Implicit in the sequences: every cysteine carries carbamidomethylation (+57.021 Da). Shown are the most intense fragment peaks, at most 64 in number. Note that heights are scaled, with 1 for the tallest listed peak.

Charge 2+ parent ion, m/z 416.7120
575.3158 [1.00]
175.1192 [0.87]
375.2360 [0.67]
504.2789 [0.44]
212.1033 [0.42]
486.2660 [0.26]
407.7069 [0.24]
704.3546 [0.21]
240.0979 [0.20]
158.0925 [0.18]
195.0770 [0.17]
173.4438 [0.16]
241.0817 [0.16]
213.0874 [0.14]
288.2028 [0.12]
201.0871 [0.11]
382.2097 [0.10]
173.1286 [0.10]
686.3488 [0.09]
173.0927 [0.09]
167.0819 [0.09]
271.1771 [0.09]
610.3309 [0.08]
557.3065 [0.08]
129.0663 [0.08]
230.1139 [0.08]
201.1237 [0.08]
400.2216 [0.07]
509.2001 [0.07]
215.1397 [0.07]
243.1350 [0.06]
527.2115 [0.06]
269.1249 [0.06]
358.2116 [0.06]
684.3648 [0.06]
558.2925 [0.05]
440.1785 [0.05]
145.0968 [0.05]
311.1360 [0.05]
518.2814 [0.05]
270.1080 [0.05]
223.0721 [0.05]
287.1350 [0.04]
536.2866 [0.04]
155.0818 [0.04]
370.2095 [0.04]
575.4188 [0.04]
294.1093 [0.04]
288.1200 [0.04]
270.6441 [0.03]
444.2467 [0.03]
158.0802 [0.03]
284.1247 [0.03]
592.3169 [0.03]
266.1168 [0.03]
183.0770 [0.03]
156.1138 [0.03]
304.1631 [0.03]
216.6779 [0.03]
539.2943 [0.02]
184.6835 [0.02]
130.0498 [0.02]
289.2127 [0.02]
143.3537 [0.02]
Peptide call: QEAESLR
ID confidence: 0.99
PTMs: none
Monoisotopic mass: 831.4086 Da
Matched intensity: 69%
Identified fragments: y1-NH3+ at 158.0925 | internal EA-CO at 173.0927 | internal SL-CO at 173.1286 | y1+ at 175.1192 | internal EA-H2O at 183.0770 | internal EA at 201.0871 | internal SL at 201.1237 | a2+ at 230.1139 | b2-H2O+ at 240.0979 | b2-NH3+ at 241.0817 | internal AES-H2O at 270.1080 | y2-NH3+ at 271.1771 | internal AES at 288.1200 | y2+ at 288.2028 | b3-H2O+ at 311.1360 | y3-NH3+ at 358.2116 | y3+ at 375.2360 | parent-H2O++ at 407.7069 | b4-H2O+ at 440.1785 | y4-H2O+ at 486.2660 | y4+ at 504.2789 | b5-H2O+ at 527.2115 | y5-H2O+ at 557.3065 | y5-NH3+ at 558.2925 | y5+ at 575.3158 | y6-H2O+ at 686.3488 | y6+ at 704.3546

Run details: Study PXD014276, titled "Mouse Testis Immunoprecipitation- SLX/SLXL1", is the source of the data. Species of origin: Mus musculus. Conditions of this sample: material: testis lysate; treatment: SLX/SLXL1 antibody immunoprecipitation. The proteins underwent trypsin digestion. The technique used to fragment the peptides was HCD.